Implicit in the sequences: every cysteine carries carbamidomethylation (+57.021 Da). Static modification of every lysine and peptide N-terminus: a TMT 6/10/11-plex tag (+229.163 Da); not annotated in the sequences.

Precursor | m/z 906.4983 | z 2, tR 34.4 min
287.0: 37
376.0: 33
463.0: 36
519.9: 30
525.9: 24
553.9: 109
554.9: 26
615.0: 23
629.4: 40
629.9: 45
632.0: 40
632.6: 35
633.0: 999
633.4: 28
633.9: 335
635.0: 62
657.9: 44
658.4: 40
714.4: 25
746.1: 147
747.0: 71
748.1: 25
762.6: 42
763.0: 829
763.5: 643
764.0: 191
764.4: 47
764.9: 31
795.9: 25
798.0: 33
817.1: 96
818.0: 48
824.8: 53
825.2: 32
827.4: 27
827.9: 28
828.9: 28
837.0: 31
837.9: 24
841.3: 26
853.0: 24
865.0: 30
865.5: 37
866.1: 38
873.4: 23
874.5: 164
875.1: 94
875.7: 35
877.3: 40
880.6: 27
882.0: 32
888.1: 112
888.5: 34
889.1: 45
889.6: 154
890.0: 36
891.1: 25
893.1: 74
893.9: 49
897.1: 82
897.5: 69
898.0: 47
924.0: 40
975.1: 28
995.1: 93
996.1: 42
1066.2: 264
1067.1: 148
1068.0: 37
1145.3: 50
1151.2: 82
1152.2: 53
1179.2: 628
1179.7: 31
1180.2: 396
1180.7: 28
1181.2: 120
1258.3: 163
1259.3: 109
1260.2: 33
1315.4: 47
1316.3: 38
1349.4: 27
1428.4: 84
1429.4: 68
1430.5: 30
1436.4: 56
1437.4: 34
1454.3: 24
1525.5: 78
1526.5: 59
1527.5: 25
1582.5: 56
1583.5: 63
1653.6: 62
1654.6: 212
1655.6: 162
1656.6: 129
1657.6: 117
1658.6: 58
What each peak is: 287.0: b1 | 376.0: y1 | 463.0: y2 | 519.9: y3 | 525.9: a4 | 553.9: b4 | 554.9: b4 13C | 615.0: y4-H2O | 633.0: y4 | 746.1: y5 | 747.0: y5 13C | 763.0: y14(2+) | 817.1: y6 | 818.0: y6 13C | 837.0: b7 | 888.1: y7 | 897.1: precursor-H2O(2+) | 924.0: b8 | 975.1: y8 | 995.1: b9 | 996.1: b9 13C | 1066.2: b10 | 1067.1: b10 13C | 1145.3: y10 | 1151.2: a11 | 1179.2: b11 | 1258.3: y11 | 1259.3: y11 13C | 1315.4: y12 | 1316.3: y12 13C | 1349.4: b13 | 1428.4: y13 | 1429.4: y13 13C | 1436.4: b14 | 1437.4: b14 13C | 1525.5: y14 | 1526.5: y14 13C
Rank 1: GPP(+15.99)GP(+15.99)P(+15.99)GSAALP(+15.99)GSK, probability 70%; none of these, probability 30%
Precursor neutral mass: 1810.982 Da

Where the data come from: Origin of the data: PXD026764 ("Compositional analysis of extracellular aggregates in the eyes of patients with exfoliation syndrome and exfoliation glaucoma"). Sample species: Homo sapiens. The peptides come from proteins digested with trypsin. Instrument = Orbitrap Fusion; fragmentation = CID. Low-resolution MS/MS; allow 0.5 m/z on fragment masses.